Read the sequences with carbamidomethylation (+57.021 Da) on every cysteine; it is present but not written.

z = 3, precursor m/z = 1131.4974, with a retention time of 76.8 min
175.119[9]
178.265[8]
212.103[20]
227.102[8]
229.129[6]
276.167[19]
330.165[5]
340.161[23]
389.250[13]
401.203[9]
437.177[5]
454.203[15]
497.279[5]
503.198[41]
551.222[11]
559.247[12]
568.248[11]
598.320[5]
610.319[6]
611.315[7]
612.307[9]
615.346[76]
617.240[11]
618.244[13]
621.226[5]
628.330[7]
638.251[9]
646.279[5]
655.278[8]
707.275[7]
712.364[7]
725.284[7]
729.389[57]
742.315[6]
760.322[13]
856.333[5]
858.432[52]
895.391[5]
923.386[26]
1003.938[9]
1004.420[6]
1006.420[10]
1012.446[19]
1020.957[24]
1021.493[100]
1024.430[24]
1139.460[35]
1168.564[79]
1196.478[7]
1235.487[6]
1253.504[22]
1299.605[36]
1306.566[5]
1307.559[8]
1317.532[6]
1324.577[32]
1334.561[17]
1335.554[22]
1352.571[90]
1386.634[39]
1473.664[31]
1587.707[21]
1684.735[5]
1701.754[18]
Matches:
1. KGGNSDSNYTN(deam)GGVPNQNNSSMFYENPEITR [99%]
Modified residues: deamidation on N11 | Bond coverage: 22 of 30 | Protein match: PAB1-binding protein 1 (PBP1, P53297) | Protein positions: 16-46 | Protein's organism: Saccharomyces cerevisiae | Neutral mass: 3391.470 Da | Residues whose order the peaks leave open: K1-D6, P15-Q17, P27-E28
Ions assigned:
175.119[9] <y1>
178.265[8] <?>
212.103[20] <internal PN>
227.102[8] <internal PE>
229.129[6] <?>
276.167[19] <y2>
330.165[5] <?>
340.161[23] <b4-NH3>
389.250[13] <y3>
401.203[9] <?>
437.177[5] <?>
454.203[15] <internal PNQN>
497.279[5] <?>
503.198[41] <?>
551.222[11] <?>
559.247[12] <b6>
568.248[11] <internal PNQNN>
598.320[5] <y5-NH3>
610.319[6] <?>
611.315[7] <?>
612.307[9] <?>
615.346[76] <y5>
617.240[11] <?>
618.244[13] <b13-H2O^2+>
621.226[5] <?>
628.330[7] <?>
638.251[9] <?>
646.279[5] <b7>
655.278[8] <internal PNQNNS>
707.275[7] <?>
712.364[7] <y6-NH3>
725.284[7] <?>
729.389[57] <y6>
742.315[6] <b8-H2O>
760.322[13] <b8>
856.333[5] <?>
858.432[52] <y7>
895.391[5] <a9>
923.386[26] <b9>
1003.938[9] <?>
1004.420[6] <?>
1006.420[10] <b10-H2O>
1012.446[19] <y17-NH3^2+>
1020.957[24] <y17^2+>
1021.493[100] <y8>
1024.430[24] <b10>
1139.460[35] <b11>
1168.564[79] <y9>
1196.478[7] <b12>
1235.487[6] <b13-H2O>
1253.504[22] <b13>
1299.605[36] <y10>
1306.566[5] <?>
1307.559[8] <?>
1317.532[6] <?>
1324.577[32] <a14>
1334.561[17] <b14-H2O>
1335.554[22] <b14-NH3>
1352.571[90] <b14>
1386.634[39] <y11>
1473.664[31] <y12>
1587.707[21] <y13>
1684.735[5] <y14-NH3>
1701.754[18] <y14>

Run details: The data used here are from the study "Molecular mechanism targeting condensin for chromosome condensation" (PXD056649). Organism of origin: Saccharomyces cerevisiae. Purified proteins crosslinked with BS3 (or EDC/NHS), resolved by SDS-PAGE, bands reduced, alkylated, digested with GluC plus trypsin or trypsin only; EASY-Spray 50 cm C18 nanoLC, Orbitrap Fusion Lumos, high/high MS and MS2 in Orbitrap. Experimental condition: material: recombinant full-length Sgo1 with condensin holo-complex; treatment: BS3 crosslinking; extract: gel band, GluC then trypsin digest. The protein sample was treated with trypsin for digestion. MS instrument: Orbitrap Fusion Lumos.